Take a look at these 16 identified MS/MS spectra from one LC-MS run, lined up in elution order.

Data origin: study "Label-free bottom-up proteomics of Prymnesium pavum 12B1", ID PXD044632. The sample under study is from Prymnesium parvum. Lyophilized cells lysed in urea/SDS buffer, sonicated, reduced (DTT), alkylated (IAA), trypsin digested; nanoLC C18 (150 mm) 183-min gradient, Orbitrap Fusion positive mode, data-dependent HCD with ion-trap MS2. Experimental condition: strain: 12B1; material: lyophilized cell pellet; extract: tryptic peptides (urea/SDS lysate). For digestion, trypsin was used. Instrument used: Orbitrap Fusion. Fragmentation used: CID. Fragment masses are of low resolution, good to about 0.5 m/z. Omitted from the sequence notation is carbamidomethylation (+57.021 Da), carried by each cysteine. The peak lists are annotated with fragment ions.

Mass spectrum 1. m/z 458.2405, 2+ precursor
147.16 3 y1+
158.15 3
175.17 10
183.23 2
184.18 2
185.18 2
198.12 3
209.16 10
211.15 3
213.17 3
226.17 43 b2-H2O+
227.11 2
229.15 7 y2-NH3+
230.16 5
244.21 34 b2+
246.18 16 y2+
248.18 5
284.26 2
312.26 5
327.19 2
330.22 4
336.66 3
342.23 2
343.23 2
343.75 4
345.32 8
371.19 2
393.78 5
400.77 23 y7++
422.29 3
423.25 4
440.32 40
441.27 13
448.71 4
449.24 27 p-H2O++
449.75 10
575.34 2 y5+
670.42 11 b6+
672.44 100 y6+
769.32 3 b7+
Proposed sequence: DKPAEEVK (95%)
Modified residues: none
Order not fixed by the main ion series: A4-E6

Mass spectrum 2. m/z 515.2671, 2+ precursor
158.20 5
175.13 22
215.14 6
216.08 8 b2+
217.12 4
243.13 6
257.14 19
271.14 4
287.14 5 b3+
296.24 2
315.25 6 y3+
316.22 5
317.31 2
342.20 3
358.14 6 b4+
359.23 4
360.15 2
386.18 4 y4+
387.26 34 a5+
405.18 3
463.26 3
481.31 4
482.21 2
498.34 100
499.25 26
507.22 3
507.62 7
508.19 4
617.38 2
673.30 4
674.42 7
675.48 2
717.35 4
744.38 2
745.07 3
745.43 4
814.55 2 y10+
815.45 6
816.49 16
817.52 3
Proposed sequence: SQAAGSAAAPAK (90%)
Modified residues: none
Order not fixed by the main ion series: S1-Q2, G5-A8, P10-K12

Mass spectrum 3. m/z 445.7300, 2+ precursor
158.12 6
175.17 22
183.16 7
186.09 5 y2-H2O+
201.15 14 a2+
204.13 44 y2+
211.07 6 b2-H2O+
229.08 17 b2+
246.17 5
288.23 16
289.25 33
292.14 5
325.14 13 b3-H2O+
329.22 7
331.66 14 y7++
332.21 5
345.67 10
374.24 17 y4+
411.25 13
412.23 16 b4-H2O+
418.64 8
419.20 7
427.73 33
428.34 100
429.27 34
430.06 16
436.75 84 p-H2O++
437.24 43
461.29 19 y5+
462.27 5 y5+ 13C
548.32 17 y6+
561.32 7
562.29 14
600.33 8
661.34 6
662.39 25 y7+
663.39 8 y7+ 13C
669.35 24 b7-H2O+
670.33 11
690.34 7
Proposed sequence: EVNSSGIGK (99%)
Modified residues: none
Order not fixed by the main ion series: E1-V2, G6-I7, G8-K9

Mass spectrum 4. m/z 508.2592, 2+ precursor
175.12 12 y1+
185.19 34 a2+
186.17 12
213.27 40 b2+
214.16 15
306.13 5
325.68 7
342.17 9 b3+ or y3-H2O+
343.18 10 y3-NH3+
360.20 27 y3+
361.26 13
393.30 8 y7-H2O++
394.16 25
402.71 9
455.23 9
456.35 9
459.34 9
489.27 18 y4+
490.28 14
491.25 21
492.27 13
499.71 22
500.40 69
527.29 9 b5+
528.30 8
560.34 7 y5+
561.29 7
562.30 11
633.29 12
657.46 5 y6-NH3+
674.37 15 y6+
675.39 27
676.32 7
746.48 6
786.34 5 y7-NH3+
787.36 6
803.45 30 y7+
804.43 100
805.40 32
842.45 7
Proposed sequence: VIENAEGQR (99%)
Modified residues: none
Order not fixed by the main ion series: V1-I2, G7-Q8

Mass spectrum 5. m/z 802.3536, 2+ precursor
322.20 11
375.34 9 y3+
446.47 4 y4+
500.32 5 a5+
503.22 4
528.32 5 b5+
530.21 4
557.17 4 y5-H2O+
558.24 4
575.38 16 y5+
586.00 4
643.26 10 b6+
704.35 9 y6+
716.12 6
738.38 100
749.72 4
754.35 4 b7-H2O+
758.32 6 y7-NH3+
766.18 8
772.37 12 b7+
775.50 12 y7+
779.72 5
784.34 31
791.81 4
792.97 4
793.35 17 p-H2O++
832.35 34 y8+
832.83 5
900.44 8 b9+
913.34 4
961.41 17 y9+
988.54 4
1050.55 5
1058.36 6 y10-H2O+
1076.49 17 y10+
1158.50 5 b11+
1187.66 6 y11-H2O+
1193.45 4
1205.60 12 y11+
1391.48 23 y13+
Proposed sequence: IVGEEDEGAEEAEAR (99%)
Modified residues: none
Order not fixed by the main ion series: I1-V2, G3-E4, E13-R15

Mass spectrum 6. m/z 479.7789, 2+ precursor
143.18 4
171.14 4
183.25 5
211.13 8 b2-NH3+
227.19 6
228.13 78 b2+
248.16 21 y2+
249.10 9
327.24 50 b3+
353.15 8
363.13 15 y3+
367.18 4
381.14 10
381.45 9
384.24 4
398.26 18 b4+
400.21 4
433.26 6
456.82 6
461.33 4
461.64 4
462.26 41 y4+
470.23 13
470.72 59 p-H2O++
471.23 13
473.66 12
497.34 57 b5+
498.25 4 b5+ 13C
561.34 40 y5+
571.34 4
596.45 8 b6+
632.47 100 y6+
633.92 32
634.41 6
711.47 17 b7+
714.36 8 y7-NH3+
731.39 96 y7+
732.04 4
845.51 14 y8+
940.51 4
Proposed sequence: INVAVVDTK (99%)
Modified residues: none
Order not fixed by the main ion series: T8-K9

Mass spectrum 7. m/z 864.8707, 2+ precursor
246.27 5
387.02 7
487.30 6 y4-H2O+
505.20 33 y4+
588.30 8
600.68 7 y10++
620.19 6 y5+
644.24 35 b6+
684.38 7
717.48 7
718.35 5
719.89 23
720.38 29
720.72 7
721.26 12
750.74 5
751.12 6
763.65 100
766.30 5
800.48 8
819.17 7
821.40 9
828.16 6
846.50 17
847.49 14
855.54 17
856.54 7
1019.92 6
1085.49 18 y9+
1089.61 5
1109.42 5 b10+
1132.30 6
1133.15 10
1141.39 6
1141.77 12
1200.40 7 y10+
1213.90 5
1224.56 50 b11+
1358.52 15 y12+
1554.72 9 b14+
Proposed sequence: RVDASDACYADQAMR (90%)
Modified residues: only the fixed ones
Order not fixed by the main ion series: R1-D3, A4-S5, A7-A10, Q12-M14

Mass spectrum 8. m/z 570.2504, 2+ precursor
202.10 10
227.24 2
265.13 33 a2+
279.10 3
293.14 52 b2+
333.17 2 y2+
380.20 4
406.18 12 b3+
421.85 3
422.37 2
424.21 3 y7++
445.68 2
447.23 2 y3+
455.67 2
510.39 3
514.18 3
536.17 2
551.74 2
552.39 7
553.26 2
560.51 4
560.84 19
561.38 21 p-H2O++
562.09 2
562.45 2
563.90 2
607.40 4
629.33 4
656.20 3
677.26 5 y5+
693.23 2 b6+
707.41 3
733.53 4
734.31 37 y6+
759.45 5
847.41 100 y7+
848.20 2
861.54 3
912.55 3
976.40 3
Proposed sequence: YELGDDNWK (99%)
Modified residues: none
Order not fixed by the main ion series: Y1-E2, W8-K9

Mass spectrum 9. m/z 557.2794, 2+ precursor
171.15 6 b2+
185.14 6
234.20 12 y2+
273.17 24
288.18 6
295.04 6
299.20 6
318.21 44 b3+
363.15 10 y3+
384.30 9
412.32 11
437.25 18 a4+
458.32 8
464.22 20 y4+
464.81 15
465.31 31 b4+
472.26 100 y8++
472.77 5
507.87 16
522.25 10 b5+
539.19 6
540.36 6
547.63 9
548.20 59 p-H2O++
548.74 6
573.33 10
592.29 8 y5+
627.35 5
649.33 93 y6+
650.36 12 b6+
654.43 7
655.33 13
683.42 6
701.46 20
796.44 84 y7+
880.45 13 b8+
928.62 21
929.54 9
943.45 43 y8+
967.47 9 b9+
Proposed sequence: GLFFGQTESK (99%)
Modified residues: none
Order not fixed by the main ion series: G1-L2

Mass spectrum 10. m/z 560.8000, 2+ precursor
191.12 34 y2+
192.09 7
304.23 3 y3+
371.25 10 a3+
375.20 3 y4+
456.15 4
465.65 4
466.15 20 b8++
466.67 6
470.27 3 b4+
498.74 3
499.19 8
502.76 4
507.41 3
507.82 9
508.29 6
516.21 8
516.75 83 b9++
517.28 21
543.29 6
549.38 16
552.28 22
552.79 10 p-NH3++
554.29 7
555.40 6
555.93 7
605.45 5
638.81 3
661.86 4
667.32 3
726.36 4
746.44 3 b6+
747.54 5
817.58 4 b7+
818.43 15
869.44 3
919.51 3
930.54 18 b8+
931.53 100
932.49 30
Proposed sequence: IREAFEAITA (99%)
Modified residues: none
Order not fixed by the main ion series: I1-A4, F5-E6

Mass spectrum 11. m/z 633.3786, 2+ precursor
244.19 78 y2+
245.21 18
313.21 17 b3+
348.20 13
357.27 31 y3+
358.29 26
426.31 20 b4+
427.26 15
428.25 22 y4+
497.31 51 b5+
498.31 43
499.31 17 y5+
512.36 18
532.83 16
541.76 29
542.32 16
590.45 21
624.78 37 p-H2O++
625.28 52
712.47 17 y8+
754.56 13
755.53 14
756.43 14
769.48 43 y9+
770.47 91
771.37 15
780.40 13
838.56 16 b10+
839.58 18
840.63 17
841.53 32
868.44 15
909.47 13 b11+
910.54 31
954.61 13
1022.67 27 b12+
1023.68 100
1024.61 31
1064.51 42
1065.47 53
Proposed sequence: LAQLAGGGVAALPK (99%)
Modified residues: none
Order not fixed by the main ion series: L1-Q3, G7-V9, P13-K14

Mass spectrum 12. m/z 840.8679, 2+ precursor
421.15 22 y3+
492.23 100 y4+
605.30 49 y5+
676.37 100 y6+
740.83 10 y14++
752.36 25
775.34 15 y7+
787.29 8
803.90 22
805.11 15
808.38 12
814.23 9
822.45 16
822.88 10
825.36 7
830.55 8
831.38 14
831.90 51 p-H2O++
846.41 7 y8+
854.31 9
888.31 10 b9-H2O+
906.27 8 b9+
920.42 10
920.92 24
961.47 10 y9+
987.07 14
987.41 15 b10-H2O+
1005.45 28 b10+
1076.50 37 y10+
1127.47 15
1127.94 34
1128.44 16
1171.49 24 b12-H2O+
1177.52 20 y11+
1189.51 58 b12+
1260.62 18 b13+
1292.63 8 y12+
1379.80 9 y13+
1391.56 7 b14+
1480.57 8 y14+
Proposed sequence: AETSDTDDAVALAMDR (99%)
Modified residues: none
Order not fixed by the main ion series: A1-E2, D15-R16

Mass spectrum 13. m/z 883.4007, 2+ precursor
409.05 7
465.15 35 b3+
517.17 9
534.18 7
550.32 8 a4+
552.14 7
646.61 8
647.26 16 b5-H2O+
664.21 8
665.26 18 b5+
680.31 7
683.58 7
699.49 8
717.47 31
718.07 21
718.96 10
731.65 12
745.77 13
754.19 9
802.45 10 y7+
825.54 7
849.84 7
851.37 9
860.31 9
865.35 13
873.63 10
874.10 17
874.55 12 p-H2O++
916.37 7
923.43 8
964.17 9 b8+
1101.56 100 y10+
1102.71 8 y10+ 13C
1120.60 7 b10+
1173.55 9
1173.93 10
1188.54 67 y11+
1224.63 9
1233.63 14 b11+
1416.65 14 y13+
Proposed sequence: YWDISPSDGVLNDER (99%)
Modified residues: none
Order not fixed by the main ion series: Y1-W2, P6-D8, G9-V10, N12-R15

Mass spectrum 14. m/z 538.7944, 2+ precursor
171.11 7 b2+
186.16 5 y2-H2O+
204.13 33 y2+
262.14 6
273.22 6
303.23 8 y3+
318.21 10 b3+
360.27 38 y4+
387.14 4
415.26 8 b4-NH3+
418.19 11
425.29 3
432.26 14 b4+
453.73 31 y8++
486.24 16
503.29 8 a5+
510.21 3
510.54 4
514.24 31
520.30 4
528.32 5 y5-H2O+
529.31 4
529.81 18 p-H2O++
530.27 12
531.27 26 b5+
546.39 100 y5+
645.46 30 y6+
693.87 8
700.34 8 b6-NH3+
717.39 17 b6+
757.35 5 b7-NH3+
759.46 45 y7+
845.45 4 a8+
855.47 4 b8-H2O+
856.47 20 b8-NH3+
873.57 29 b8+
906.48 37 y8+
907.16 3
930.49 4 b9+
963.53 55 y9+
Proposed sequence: IGFNVWGVGK (99%)
Modified residues: none
Order not fixed by the main ion series: none

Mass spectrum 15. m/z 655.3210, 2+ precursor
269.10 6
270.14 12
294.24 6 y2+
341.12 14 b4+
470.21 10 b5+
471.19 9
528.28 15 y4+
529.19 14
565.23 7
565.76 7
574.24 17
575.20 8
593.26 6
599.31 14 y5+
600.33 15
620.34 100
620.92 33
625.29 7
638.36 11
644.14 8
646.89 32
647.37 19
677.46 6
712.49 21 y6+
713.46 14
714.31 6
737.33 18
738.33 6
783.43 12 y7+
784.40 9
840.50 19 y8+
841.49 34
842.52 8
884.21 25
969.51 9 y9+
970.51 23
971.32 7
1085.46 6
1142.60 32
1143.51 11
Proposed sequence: APGDEGALASFFK (99%)
Modified residues: none
Order not fixed by the main ion series: A1-D4, S10-F11, F12-K13

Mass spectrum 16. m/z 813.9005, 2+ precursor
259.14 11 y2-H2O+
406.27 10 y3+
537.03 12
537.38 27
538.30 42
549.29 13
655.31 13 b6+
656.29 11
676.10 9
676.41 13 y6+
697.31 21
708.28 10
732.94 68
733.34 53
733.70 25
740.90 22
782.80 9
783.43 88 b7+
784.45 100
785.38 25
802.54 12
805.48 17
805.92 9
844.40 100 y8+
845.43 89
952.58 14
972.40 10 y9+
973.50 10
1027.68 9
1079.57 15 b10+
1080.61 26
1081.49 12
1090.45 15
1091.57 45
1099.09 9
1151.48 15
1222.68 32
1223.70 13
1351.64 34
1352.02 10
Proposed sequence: LPLSMLQPAQAAEEE (90%)
Modified residues: none
Order not fixed by the main ion series: L1-L6, P8-A9